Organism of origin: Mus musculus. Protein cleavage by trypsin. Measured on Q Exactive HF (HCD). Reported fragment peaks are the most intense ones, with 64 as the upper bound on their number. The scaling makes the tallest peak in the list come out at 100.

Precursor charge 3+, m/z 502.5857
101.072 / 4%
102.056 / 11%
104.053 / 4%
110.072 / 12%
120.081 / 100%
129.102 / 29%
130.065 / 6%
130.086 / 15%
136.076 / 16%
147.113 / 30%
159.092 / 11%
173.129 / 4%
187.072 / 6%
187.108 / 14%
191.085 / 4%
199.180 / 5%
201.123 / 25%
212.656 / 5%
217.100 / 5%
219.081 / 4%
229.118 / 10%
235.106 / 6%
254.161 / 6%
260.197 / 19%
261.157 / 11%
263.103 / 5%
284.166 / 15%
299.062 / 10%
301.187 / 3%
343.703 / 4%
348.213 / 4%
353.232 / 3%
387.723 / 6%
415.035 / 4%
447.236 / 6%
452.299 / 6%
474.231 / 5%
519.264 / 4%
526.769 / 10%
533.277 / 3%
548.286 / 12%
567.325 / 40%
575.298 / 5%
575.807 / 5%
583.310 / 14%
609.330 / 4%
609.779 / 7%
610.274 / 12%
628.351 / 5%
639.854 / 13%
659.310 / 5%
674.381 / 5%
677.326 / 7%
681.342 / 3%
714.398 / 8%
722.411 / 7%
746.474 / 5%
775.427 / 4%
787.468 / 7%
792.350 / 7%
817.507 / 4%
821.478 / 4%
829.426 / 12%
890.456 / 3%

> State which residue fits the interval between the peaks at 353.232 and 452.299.
The residue matching the gap of 99.067 is valine (V), residue mass 99.068.

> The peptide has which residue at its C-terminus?
It is lysine (K).

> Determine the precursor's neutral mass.
1504.735 Da = 3 × (m/z − 1.00728).

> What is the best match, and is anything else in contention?
PRVVDFDETWNK - 99%

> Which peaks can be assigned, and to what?
102.056 Imm-E, 120.081 Imm-F, 129.102 y1-18, 130.086 y1-17, 147.113 y1, 159.092 Imm-W, 235.106 int. DF-28, 254.161 b2, 261.157 y2, 263.103 int. DF, 284.166 b5^2+, 353.232 b3, 447.236 y3, 452.299 b4, 548.286 y4, 567.325 b5, 659.310 y5-18, 677.326 y5, 714.398 b6, 792.350 y6, 829.426 b7

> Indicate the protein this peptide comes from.
Cullin-2 (Cul2, Q9D4H8), residues 5 to 16.

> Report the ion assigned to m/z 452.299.
m/z 452.299 represents b4, namely the first 4 residues (PRVV), charge 1+.